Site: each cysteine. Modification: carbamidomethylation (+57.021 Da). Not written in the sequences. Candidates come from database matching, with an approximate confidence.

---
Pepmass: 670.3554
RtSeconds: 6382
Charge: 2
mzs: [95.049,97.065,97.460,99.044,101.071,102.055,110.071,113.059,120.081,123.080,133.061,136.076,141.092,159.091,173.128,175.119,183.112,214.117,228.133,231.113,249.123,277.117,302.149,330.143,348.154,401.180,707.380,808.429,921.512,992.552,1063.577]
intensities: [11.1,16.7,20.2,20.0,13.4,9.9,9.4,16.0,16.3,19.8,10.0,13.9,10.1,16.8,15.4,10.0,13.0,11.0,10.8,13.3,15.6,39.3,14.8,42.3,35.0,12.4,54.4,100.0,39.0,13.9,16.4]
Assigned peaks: 808.43 y8, 707.38 y7, 330.14 b3-H2O, 277.12 b2, 921.51 y9, 348.15 b3, 1063.58 y11, 120.08 imm. F, 249.12 a2, 992.55 y10, 401.18 b4-H2O, 228.13 int. GAV, 175.12 y1, 102.06 a1
Potential peptides: {"EFAALTGAVFASR": "99%"}
Modified residues: none | Elemental formula: C61H94N16O18 | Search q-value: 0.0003 | Protein match: phosphoglucomutase (alpha-D-glucose-1,6-bisphosphate-dependent) (CHLRE_01g012600v5, A0A2K3E5M7) | Residues: 128-140 | Species: Chlamydomonas reinhardtii | Observed mass: 1338.696 Da

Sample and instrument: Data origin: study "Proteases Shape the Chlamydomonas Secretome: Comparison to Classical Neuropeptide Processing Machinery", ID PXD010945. Derived from Chlamydomonas reinhardtii. Soluble mating secretome separated by SDS-PAGE, gel slices in-gel digested with trypsin; nanoUPLC C18 reversed-phase, 3-35% acetonitrile gradient, Orbitrap Fusion DDA; Mascot search. Sample conditions: material: soluble secretome of mating gametes; extract: SDS-PAGE gel slice, tryptic digest. The protease used was trypsin. The instrument in this experiment was Orbitrap Fusion.